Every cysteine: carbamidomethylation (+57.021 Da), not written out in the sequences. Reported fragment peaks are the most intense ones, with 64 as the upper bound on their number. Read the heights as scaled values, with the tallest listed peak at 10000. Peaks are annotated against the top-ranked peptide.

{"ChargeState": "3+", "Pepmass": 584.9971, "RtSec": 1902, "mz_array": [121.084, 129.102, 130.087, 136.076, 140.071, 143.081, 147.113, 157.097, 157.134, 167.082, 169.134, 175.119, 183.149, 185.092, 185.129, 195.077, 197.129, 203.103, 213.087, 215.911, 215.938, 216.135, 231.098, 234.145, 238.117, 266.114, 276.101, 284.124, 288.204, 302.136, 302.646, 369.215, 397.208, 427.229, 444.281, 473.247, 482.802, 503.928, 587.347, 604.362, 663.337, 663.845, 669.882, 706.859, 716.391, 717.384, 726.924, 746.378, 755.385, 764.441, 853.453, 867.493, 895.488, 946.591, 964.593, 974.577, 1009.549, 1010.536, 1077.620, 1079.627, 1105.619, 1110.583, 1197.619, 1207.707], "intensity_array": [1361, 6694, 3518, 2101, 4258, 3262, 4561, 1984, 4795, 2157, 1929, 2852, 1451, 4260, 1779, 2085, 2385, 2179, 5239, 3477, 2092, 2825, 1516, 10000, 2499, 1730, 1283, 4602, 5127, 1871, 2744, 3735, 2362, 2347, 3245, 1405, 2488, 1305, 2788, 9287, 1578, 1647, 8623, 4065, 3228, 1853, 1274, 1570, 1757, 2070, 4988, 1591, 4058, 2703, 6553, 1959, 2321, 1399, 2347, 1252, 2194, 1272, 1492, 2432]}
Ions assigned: 129.10 is y1-H2O | 130.09 is y1-NH3 | 147.11 is y1 | 203.10 is a2 | 213.09 is b2-H2O | 216.14 is y2-H2O | 231.10 is b2 | 234.15 is y2 | 276.10 is internal MGS | 284.12 is b3-H2O | 302.14 is b3 | 397.21 is b4-H2O | 444.28 is y4 | 482.80 is y9++ | 604.36 is y12++ | 669.88 is y13++ | 946.59 is y9-H2O | 964.59 is y9 | 1207.71 is y12
Proposed peptide: ETAIMGSVPRPGLPISK (secure, 99%)
Modified residues: none | Elemental formula: C77H133N21O23S | Calculated monoisotopic mass: 1751.9604 Da | Precursor error: +5.2 ppm | Intensity explained: 43% | Cleavages seen: 8 of 16 | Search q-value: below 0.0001 | Observed mass: 1751.969 Da

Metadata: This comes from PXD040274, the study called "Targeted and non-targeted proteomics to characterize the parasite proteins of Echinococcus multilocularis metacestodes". The sample analysed here came from Echinococcus multilocularis. Conditions of this sample: material: metacestode vesicle tissue; method: nanoLC C18, Q Exactive, data-dependent label-free. The sample was digested using trypsin. Acquired with HCD fragmentation.